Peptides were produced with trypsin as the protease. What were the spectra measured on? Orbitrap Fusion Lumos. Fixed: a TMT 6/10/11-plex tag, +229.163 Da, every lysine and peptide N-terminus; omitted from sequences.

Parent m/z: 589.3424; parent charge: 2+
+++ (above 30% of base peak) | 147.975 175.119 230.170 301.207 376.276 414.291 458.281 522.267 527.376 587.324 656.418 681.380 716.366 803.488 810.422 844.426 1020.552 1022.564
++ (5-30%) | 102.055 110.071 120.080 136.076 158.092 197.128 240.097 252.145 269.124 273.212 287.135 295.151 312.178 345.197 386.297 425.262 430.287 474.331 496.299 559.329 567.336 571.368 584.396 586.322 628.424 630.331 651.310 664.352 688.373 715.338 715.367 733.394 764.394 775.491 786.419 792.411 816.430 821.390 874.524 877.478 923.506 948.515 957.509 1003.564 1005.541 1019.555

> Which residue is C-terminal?
Arginine [R].

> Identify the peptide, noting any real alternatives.
AILEFAER
Conf.: 99%
Other possibilities: n/a

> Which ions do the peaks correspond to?
102.055: immonium E | 120.080: immonium F | 158.092: y1-NH3 | 175.119: y1 | 230.170: whole tag | 273.212: a1 | 287.135: y2-NH3 | 301.207: b1 | 386.297: a2 | 414.291: b2 | 522.267: y4 | 527.376: b3 | 628.424: a4 | 651.310: y5 | 656.418: b4 | 764.394: y6 | 775.491: a5 | 803.488: b5 | 874.524: b6 | 877.478: y7 | 1003.564: b7

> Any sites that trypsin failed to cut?
Count: 0.

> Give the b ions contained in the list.
b1, b2, b3, b4, b5, b6 and b7.

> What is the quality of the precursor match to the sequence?
Against the calculated m/z of 589.3426, the error is -0.3 ppm.